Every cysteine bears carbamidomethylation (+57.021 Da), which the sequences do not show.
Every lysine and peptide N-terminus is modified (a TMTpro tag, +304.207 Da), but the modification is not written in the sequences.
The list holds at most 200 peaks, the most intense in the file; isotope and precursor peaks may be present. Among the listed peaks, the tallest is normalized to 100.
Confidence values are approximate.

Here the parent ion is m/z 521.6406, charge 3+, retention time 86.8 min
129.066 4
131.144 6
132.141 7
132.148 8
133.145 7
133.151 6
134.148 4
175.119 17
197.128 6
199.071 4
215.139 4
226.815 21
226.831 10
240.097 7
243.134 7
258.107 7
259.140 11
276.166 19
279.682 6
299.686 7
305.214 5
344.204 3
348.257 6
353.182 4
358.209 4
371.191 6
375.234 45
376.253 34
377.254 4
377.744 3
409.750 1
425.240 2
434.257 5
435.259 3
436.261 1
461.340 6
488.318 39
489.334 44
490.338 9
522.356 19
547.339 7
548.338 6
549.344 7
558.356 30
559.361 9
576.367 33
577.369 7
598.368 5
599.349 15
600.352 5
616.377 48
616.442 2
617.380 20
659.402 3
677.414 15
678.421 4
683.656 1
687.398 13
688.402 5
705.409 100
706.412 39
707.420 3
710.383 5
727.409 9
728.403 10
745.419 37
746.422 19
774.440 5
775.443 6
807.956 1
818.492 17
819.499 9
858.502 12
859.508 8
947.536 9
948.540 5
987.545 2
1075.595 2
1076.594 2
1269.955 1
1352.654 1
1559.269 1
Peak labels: y1 = 175.119; y2 = 276.166; y3 = 375.234; y4 = 488.318; y5 = 616.377; y6 = 745.419; y7 = 858.502; y8 = 987.545; b1 = 376.253; b2 = 489.334; b3 = 576.367; b4 = 705.409; b5 = 818.492; b6 = 947.536; b7 = 1075.595; y2-NH3 = 259.140; y3-NH3 = 358.209; y5-H2O = 598.368; y5-NH3 = 599.349; y5-H2O++ = 299.686; y6-H2O = 727.409; b3-H2O = 558.356; b4-H2O = 687.398; a1 = 348.257; a2 = 461.340; a4 = 677.414; int EL-CO = 215.139; int EQ-H2O = 240.097; int EL = 243.134; int EQ = 258.107; int LEQ-H2O = 353.182; int LEQ = 371.191; tag ion = 305.214; reporter = 131.144; reporter = 132.141; reporter = 132.148; reporter = 133.145; reporter = 133.151; reporter = 134.148; b1 isotope = 377.254; b2 isotope = 490.338; b3-H2O isotope = 559.361; b3 isotope = 577.369; y5-NH3 isotope = 600.352; y5 isotope = 617.380; a4 isotope = 678.421; b4-H2O isotope = 688.402; b4 isotope = 706.412; b4 2nd isotope = 707.420; y6 isotope = 746.422; b5 isotope = 819.499; y7 isotope = 859.508; b6 isotope = 948.540; b7 isotope = 1076.594
First choice: ALSELEQIVTR
Certainty: 0.99
Molecular formula: C62[13C]7H120N16[15N]2O22 | Calculated mass: 1561.9000 Da | Mass error: -0.0 ppm

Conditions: The protein sample was treated with trypsin for digestion. Measured on Orbitrap Fusion Lumos.